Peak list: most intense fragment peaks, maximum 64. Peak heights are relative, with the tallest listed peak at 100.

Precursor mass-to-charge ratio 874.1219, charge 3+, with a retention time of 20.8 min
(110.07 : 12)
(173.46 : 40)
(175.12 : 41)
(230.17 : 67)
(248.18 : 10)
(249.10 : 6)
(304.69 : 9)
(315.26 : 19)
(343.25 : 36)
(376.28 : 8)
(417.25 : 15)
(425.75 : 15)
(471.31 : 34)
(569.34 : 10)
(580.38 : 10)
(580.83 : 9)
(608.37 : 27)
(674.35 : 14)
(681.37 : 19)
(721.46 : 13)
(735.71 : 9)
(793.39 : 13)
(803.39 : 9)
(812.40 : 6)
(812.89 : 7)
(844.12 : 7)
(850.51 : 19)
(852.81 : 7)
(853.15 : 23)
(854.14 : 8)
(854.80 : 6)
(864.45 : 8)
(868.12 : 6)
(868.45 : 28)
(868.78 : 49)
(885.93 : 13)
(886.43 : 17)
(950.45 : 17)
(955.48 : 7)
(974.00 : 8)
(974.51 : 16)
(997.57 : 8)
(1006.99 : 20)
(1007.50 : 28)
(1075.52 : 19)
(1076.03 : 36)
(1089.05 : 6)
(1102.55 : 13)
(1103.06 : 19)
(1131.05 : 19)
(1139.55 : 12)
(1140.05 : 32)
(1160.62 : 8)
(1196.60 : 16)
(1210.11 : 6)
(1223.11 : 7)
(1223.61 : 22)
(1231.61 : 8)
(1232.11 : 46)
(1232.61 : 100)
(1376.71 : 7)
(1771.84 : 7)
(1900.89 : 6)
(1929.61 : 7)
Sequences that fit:
1. (+229.16)-IQHLEFSC(+57.02)SEK(+229.16)EQEIER - 99%
Mods: a TMT 6/10/11-plex tag on the N-terminus, carbamidomethylation on C8 and a TMT 6/10/11-plex tag on K11 | Calculated mass: 2619.3368 Da | Backbone bonds with an ion: 12 of 16 | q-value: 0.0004 | Source protein: Voltage-gated hydrogen channel 1 (HVCN1, Q96D96) | Species: Homo sapiens | Precursor neutral mass: 2619.344 Da | Residues whose order the peaks leave open: S7-C8, S9-E10, Q13-E14, I15-E16
Peak labels: 230.17 [tag ion]; 868.78 [p-NH3+++ isotope]; 175.12 [y1]; 343.25 [b1]; 1076.03 [y15++ isotope]; 471.31 [b2]; 868.45 [p-NH3+++]; 1007.50 [y14++ isotope]; 608.37 [b3]; 1223.61 [b16++]; 1006.99 [y14++]; 1075.52 [y15++]; 1103.06 [b14++ isotope]; 315.26 [a1]; 1131.05 [y16-NH3++]; 850.51 [b5]; 950.45 [y13++]; 886.43 [y12++ isotope]; 974.51 [b12++ isotope]; 417.25 [y3]; 425.75 [b5++]; 674.35 [y5]; 885.93 [y12++]; 721.46 [b4]; 1102.55 [b14++]; 1139.55 [y16++]; 110.07 [immonium H]; 580.38 [a3]; 580.83 [y7++]; 304.69 [b3++]; 803.39 [y6]; 974.00 [b12++]; 997.57 [b6]; 812.89 [y11++ isotope]; 1376.71 [y9]; 812.40 [y11++]; 868.12 [p-H2O+++]

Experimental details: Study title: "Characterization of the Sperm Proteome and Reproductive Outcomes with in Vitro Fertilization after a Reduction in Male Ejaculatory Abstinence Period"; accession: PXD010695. The biological material was derived from Homo sapiens. The peptides come from proteins digested with trypsin. Spectra were acquired by HCD fragmentation; the instrument was Orbitrap Fusion.